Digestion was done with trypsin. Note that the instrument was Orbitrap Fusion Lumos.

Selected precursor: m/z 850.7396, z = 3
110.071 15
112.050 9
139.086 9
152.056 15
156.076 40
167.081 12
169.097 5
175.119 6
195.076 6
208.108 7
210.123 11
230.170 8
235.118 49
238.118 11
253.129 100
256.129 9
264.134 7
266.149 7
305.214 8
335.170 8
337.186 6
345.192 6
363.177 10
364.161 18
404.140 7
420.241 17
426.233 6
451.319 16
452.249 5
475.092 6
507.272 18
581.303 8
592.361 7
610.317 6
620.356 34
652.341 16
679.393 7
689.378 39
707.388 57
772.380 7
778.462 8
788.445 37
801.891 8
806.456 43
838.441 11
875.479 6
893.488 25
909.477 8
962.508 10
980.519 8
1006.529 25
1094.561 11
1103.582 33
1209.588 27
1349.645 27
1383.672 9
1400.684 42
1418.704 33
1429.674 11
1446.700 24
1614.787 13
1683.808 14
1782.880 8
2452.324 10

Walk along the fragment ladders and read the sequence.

With m/z 850.7396 and charge 3+, the precursor has a neutral mass of 2549.197 Da.

Reading from the C-terminal end, the y series starts at water plus a proton (19.018):
y1 156.076: +137.058 = H
y2 253.129: +97.053 = P
y(n) 581.303: +328.174 = an unread stretch
y(n) 652.341: +71.038 = A
y(n) 838.441: +186.100 = possibly S + V (order not shown)
y(n) 909.477: +71.036 = A
y(n) 1006.529: +97.052 = P
y(n) 1103.582: +97.053 = P
MH+ minus the last y ion: 1446.62 = an unread stretch

b series (read from the N-terminus; start 1.007, a proton):
b1 420.241: +419.234 = D with the terminal +304.21
b2 507.272: +87.031 = S
b3 620.356: +113.084 = L/I
b4 707.388: +87.032 = S
b5 806.456: +99.068 = V
b6 893.488: +87.032 = S
b7 980.519: +87.031 = S
b8 1094.561: +114.042 = N
b9 1209.588: +115.027 = D

b 1209.588 plus y 1103.582 differs from the neutral mass plus two protons by 238.04 = an unread stretch

Result: [TMTpro]-DSLSVSSND[238.04]PPA[186.100]A[328.174]PH, incomplete where a mass is shown. L is written for L/I.

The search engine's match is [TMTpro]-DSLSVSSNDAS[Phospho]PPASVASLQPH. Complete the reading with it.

Gap 238.04 -> AS[Phospho] (238.035)
Gap 186.100 -> SV (186.100)
Gap 328.174 -> SLQ (328.175)
Peptide mass: 2549.197 Da (calculated).

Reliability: 99%
Fragment matches:
- y1, 156.076
- y2, 253.129
- y5, 581.303
- y6, 652.341
- y8, 838.441
- y9, 909.477
- y10, 1006.529
- y11, 1103.582
- b1, 420.241
- b2, 507.272
- b3, 620.356
- b4, 707.388
- b5, 806.456
- b6, 893.488
- b7, 980.519
- b8, 1094.561
- b9, 1209.588
- y2-H2O, 235.118
- y3-H2O, 363.177
- y3-NH3, 364.161
- b4-H2O, 689.378
- b5-H2O, 788.445
- b6-H2O, 875.479
- b7-H2O, 962.508
- b11-H3PO4, 1349.645
- b12-H3PO4, 1446.700
- b14-H3PO4, 1614.787
- a3, 592.361
- a4, 679.393
- a5, 778.462
- PA internal, 169.097
- PAS-H2O internal, 238.118
- PAS internal, 256.129
- PPA internal, 266.149
- SSND internal, 404.140
- SLQP internal, 426.233
- PPASV internal, 452.249
- imm(H), 110.071
- tag ion, 305.214